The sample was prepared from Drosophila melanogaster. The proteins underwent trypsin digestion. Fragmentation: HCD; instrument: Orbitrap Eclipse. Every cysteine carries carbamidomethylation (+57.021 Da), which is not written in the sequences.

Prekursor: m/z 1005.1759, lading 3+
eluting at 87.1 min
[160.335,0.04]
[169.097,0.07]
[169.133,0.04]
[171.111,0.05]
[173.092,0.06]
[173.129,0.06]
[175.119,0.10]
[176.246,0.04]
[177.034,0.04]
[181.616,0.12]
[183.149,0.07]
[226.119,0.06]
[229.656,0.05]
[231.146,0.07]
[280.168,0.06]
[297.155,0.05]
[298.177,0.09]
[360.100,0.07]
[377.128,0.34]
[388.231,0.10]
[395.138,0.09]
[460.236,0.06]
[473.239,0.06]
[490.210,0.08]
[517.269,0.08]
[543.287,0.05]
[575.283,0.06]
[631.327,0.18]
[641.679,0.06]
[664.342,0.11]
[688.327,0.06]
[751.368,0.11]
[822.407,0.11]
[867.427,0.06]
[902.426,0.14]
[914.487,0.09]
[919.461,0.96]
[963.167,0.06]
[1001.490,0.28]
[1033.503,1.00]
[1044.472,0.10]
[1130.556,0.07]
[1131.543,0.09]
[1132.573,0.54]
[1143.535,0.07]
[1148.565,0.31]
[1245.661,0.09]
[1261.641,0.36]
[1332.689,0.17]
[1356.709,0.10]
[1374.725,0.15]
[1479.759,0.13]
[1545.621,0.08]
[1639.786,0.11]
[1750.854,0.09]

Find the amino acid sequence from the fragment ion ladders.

Precursor record: m/z 1005.1759 | charge 3+ | neutral mass 3012.506 Da.

Reading from the C-terminal end, the y series starts at water plus a proton (19.018):
y1 175.119: +156.101 = R
y3 388.231: +213.112 = a mass that would fit G + R, or N + V
y4 517.269: +129.038 = E
y5 664.342: +147.073 = F
y6 751.368: +87.026 = S
y7 822.407: +71.039 = A
y8 919.461: +97.054 = P
y9 1033.503: +114.042 = N
y10 1132.573: +99.070 = V
y11 1245.661: +113.088 = L/I
y12 1332.689: +87.028 = S
y13 1479.759: +147.070 = F
y14 1639.786: +160.027 = C(+57.02)
Taking the last y ion from MH+ leaves 1373.73 = residues not identified by this step

b ions in order from the N-terminus, measured from a proton (1.007):
b 298.177: +297.170 = residues not identified by this step
b 902.426: +604.249 = residues not identified by this step
b 1001.490: +99.064 = V
b 1148.565: +147.075 = F
b 1261.641: +113.076 = L/I
b 1374.725: +113.084 = L/I

So far the sequence reads [gap 297.170][gap 604.249]VFLLCFSLVNPASFE[gap 213.112]R, with masses in place of the unread parts. L is written for L/I.

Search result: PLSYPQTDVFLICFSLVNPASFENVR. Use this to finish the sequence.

297.170 Da is PLS, whose residues add up to 297.169.
604.249 Da is YPQTD, whose residues add up to 604.249.
213.112 Da is NV, whose residues add up to 213.111.
The whole peptide comes to 3012.506 Da, against 3012.506 measured.

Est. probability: 99%
Peak assignments: 1033.50 y9, 919.46 y8, 1132.57 y10, 1261.64 b11, 377.13 internal CFS-H2O, 1148.57 b10, 1001.49 b9, 1332.69 y12, 1374.73 b12, 902.43 b8, 1479.76 y13, 751.37 y6, 822.41 y7, 1639.79 y14, 664.34 y5, 388.23 y3, 1356.71 b12-H2O, 175.12 y1, 1245.66 y11, 395.14 internal CFS, 1131.54 b10-NH3, 298.18 b3, 1750.85 b15-H2O, 517.27 y4, 1130.56 b10-H2O, 169.10 internal PA, 183.15 a2, 226.12 internal PQ, 688.33 internal PQTDVF, 460.24 y8++, 280.17 b3-H2O